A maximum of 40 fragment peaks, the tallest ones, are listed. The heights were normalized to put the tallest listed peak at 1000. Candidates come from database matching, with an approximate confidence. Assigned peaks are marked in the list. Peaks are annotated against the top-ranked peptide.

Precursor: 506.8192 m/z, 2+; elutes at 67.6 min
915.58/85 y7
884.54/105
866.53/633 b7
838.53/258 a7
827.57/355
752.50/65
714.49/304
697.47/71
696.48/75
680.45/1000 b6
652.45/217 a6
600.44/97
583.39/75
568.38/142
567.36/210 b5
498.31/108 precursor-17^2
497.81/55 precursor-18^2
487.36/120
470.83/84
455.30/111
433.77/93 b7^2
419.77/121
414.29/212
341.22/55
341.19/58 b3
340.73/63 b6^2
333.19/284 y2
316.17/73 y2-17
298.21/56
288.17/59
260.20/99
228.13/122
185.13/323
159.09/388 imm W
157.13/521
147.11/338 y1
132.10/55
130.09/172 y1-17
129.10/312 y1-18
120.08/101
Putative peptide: PSRILLWK
Certainty: 80%
Close rivals: PLSRIIWK [15%]
Measured neutral mass: 1011.624 Da
Likely interfering peptide: ALLNIKVKL (2+, m/z 506.35): 132.10 y1, 185.13 b2, 260.20 y2, 298.21 b3, 487.36 y4, 600.44 y5, 714.49 y6, 752.50 b7, 827.57 y7

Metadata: Source species: Homo sapiens. The peptides were analyzed without enzymatic digestion. Recorded with HCD fragmentation (instrument: Orbitrap Fusion Lumos).